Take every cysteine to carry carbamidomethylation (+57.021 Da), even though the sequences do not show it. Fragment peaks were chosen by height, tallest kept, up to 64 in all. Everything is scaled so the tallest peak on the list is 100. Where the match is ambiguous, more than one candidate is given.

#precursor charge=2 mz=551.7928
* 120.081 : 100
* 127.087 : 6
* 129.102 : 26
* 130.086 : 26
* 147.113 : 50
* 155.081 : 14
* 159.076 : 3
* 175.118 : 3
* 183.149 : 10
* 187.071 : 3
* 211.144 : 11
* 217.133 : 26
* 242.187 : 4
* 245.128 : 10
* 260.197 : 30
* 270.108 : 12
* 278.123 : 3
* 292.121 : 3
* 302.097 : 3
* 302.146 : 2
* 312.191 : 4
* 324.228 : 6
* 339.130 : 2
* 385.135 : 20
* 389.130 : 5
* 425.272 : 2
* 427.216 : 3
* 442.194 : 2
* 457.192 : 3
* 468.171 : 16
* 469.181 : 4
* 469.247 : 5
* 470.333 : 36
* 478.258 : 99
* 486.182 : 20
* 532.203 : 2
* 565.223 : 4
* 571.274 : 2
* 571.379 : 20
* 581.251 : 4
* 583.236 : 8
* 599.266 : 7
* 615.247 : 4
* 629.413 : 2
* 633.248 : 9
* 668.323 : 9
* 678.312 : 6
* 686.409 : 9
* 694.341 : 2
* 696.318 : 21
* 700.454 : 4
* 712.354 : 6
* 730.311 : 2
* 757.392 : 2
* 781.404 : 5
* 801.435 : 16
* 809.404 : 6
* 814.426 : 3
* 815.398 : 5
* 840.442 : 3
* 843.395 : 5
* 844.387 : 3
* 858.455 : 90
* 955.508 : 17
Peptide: FPGDDTPIIK [near certain, 99%]
Modified residues: none; Calculated mass: 1101.5706 Da
Matched peaks: y1 at 147.11, y2 at 260.20, y4 at 470.33, y5 at 571.38, y6 at 686.41, y7 at 801.44, y8 at 858.46, y9 at 955.51, y9 2+ at 478.26, b2 at 245.13, b3 at 302.15, b5 at 532.20, b6 at 633.25, b7 at 730.31, b8 at 843.40, y1-H2O at 129.10, y1-NH3 at 130.09, y2-H2O at 242.19, y8-H2O at 840.44, a2 at 217.13, internal PG-CO at 127.09, internal PG at 155.08, internal PI-CO at 183.15, internal PI at 211.14, internal PGD at 270.11, internal TPI at 312.19, internal PII at 324.23, internal PGDD at 385.14, internal GDDT at 389.13, internal TPII at 425.27, internal DTPI at 427.22, internal PGDDT at 486.18, internal PGDDTP at 583.24, Imm-F at 120.08

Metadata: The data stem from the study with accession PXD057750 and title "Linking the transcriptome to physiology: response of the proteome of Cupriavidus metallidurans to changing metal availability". Derived from Cupriavidus metallidurans CH34. Experimental condition: medium: Tris-buffered mineral salt medium with sodium gluconate. Digestion protease: trypsin. Acquired on Orbitrap Exploris 480 with HCD.